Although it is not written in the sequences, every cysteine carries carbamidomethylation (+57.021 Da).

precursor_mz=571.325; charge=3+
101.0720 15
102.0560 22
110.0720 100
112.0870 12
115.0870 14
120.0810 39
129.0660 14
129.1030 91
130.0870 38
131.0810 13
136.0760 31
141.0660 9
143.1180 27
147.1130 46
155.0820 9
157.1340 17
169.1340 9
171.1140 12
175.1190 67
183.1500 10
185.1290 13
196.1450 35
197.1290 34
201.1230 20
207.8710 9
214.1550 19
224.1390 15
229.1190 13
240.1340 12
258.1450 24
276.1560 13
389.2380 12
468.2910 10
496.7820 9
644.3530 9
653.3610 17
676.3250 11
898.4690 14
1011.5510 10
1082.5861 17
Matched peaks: 101.07 [a1+], 102.06 [Imm-E], 112.09 [Imm-R-NH3], 129.10 [y1-H2O+], 130.09 [y1-NH3+], 147.11 [y1+], 214.16 [a2+], 224.14 [b2-H2O+], 258.15 [y2-H2O+], 276.16 [y2+], 389.24 [y3+], 496.78 [b9-H2O++], 653.36 [b12-H2O++]
Call: QLALALRDEVVDLEK
Chance of being right: 60%

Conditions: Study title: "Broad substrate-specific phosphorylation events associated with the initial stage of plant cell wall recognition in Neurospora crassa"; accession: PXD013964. Sample from Neurospora crassa. The protease here was trypsin. Instrument of acquisition: Q Exactive.